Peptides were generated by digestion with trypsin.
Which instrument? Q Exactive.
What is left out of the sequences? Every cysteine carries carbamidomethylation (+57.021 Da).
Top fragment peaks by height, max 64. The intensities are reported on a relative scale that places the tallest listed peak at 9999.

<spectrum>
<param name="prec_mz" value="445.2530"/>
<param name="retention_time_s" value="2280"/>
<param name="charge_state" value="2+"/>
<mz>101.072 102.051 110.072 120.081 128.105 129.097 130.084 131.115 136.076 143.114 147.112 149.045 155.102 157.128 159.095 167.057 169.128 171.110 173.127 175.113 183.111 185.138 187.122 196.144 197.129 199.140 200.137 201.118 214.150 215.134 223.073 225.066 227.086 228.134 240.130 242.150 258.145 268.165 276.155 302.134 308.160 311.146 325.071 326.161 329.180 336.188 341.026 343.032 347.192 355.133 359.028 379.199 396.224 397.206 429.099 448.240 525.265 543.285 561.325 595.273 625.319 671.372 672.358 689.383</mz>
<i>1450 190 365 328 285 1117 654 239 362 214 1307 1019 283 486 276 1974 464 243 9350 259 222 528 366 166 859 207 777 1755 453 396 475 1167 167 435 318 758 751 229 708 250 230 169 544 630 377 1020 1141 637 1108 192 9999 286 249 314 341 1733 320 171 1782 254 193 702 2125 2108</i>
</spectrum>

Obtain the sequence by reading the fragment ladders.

The precursor m/z of 445.2530 at charge 2+ translates to a neutral mass of 888.491 Da.

We read the y series from the C-terminus, starting from water plus a proton (19.018):
y1 147.112: +128.094 = K
y2 276.155: +129.043 = E
y3 347.192: +71.037 = A
y4 448.240: +101.048 = T
y5 561.325: +113.085 = L/I
y6 689.383: +128.058 = Q
How far from the last y ion to MH+? 200.12 = tentatively L/I + S, or T + V, order unknown

Sequence with mass gaps: (200.12 Da)QLTAEK. Each L may be isoleucine.

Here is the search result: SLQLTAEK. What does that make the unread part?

The gap of 200.12 is SL, calculated 200.116.
Calculated mass 888.492 Da; observed 888.491 Da.

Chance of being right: 99%
Peak identities: 173.127 a2, 672.358 y6-NH3, 689.383 y6, 561.325 y5, 448.240 y4, 101.072 imm Q, 147.112 y1, 347.192 y3, 336.188 y6-H2O++, 242.150 int(LQ), 258.145 y2-H2O, 276.155 y2, 671.372 y6-H2O, 130.084 y1-NH3, 329.180 b3, 302.134 int(TAE), 183.111 b2-H2O